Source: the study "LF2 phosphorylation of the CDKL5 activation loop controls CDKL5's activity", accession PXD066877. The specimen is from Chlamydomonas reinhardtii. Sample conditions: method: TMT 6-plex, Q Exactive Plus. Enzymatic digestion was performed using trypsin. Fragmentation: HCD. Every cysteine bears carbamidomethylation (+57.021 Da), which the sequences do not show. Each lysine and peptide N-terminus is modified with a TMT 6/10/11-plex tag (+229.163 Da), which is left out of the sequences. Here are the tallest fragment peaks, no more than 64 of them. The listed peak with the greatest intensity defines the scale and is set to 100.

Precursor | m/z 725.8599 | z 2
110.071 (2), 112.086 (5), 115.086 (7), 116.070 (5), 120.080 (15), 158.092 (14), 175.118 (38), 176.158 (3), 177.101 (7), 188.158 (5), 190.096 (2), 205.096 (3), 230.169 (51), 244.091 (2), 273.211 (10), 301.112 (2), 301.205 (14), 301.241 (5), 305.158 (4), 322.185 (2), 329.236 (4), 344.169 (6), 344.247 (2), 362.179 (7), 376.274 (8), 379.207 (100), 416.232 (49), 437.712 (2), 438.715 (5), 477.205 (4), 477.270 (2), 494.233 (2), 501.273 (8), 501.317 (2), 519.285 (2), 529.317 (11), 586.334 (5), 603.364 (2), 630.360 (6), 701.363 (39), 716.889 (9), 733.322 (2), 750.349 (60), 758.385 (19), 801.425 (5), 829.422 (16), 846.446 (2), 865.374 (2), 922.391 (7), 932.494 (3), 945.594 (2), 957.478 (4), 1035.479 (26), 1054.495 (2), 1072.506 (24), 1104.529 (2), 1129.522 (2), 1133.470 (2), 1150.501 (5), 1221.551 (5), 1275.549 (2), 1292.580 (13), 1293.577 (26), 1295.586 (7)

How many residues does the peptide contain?
Length: 12 residues.

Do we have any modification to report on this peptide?
Yes. Modification entry: deamidation on N5.

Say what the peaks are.
y1 +R: 175.118
y2 +F: 322.185
y3 +G: 379.207
y4 +D: 494.233
y7 +GAQ: 750.349
y8 +N[+0.9840]: 865.374
y9 +G: 922.391
y10 +L: 1035.479
y11 +D: 1150.501
b1 +A: 301.205
b2 +D: 416.232
b3 +L: 529.317
b4 +G: 586.334
b5 +N[+0.9840]: 701.363
b6 +G: 758.385
b7 +A: 829.422
b8 +Q: 957.478
b9 +D: 1072.506
b10 +G: 1129.522
y1-NH3: 158.092
y2-NH3: 305.158
y3-NH3: 362.179
y4-NH3: 477.205
y7-NH3: 733.322
y11-NH3: 1133.470
b9-H2O: 1054.495
a1: 273.211
a3: 501.317
a7: 801.425
int GF-CO: 177.101
int GF: 205.096
int QD: 244.091
int QDG: 301.112
imm(R-NH3): 112.086
imm(F): 120.080
tag ion: 230.169

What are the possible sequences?
ADLGN[+0.9840]GAQDGFR
Estimated probability: 99%

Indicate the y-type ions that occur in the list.
y1, y2, y3, y4, y7, y8, y9, y10 and y11.

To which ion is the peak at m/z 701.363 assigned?
The signal at m/z 701.363 corresponds to b5, namely the first 5 residues (ADLGN), charge 1+.